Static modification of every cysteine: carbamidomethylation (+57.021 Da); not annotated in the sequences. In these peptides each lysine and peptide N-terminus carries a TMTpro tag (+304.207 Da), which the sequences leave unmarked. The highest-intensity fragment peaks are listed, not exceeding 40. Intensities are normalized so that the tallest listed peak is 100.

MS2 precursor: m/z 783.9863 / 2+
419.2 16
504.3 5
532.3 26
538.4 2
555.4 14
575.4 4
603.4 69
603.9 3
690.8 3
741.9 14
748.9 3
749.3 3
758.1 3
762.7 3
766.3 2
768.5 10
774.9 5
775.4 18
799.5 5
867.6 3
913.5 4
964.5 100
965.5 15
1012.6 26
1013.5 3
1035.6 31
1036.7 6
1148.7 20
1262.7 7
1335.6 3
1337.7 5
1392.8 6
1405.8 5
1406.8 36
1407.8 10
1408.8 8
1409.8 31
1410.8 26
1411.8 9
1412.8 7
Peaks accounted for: 555.4 is y5+ | 768.5 is y8+ +GGV | 867.6 is y9+ +V | 964.5 is y10+ +P | 1035.6 is y11+ +A | 1148.7 is y12+ +L | 419.2 is b1+ +N | 532.3 is b2+ +L | 603.4 is b3+ +A | 799.5 is b5+ +PV | 913.5 is b7+ +GG | 1012.6 is b8+ +V | 1392.8 is b12+ | 538.4 is y5-NH3+ | 504.3 is a2+ | 575.4 is a3+ | 774.9 is precursor-H2O++ | 965.5 is y10+ 13C | 1013.5 is b8+ 13C | 1036.7 is y11+ 13C
Proposed peptides:
#1 NLAPVGGVPLVAR (confidence 99%)
Mods: only the fixed ones; Chemical formula: C65[13C]7H124N18[15N]2O18; Monoisotopic mass: 1565.9578 Da; Precursor error: +0.2 ppm; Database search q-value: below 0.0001; Protein match: N-acylneuraminate cytidylyltransferase (KY5_4997, A0A291QF02); Protein positions: 31-43; Organism: Streptomyces formicae; Order taken from the database: P9-A12

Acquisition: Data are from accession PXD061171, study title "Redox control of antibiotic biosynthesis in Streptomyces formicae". Origin (species): Streptomyces formicae. Experimental condition: material: whole-cell biomass; medium: SFM agar; time: 5 days growth. The protein sample was treated with trypsin for digestion. Spectra from Orbitrap Eclipse, fragmentation method CID. The fragment scans are low resolution (about ±0.5 m/z).